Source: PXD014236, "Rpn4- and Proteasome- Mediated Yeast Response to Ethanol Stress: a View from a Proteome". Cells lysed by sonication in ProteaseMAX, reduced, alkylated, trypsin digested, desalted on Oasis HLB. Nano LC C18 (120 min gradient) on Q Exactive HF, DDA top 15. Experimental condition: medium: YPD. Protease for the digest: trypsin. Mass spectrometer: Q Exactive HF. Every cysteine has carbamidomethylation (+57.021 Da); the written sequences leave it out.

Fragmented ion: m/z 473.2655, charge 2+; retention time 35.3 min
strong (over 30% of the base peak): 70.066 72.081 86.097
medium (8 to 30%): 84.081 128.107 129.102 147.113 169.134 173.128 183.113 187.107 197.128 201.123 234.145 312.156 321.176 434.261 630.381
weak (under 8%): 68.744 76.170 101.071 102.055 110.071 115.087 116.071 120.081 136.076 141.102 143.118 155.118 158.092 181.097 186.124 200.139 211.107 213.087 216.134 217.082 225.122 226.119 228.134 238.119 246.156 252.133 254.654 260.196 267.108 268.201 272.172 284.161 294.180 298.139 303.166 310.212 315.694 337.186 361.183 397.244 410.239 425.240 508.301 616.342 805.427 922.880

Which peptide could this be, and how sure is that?
VTDPVLSSK
Match probability: 0.99

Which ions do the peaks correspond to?
72.081 (immonium V), 86.097 (immonium L/I), 70.066 (immonium P), 129.102 (y1-H2O), 173.128 (a2), 147.113 (y1), 321.176 (y3), 197.128 (internal PV), 201.123 (b2), 169.134 (internal PV-CO), 84.081 (immonium K-NH3), 434.261 (y4), 630.381 (y6), 312.156 (internal DPV), 234.145 (y2), 183.113 (b2-H2O), 213.087 (internal DP), 298.139 (b3-H2O), 310.212 (internal PVL), 397.244 (internal PVLS), 217.082 (internal TD), 216.134 (y2-H2O), 303.166 (y3-H2O), 315.694 (y6 2+), 425.240 (internal DPVL)

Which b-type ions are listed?
b2.

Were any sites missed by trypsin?
None present.

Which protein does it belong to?
Ribosome-associated molecular chaperone SSB2 (SSB2, P40150), residues 557 to 565; number of other genes with the same peptide: 1.

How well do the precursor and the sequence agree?
The m/z calculates to 473.2662, so the error is -1.5 ppm.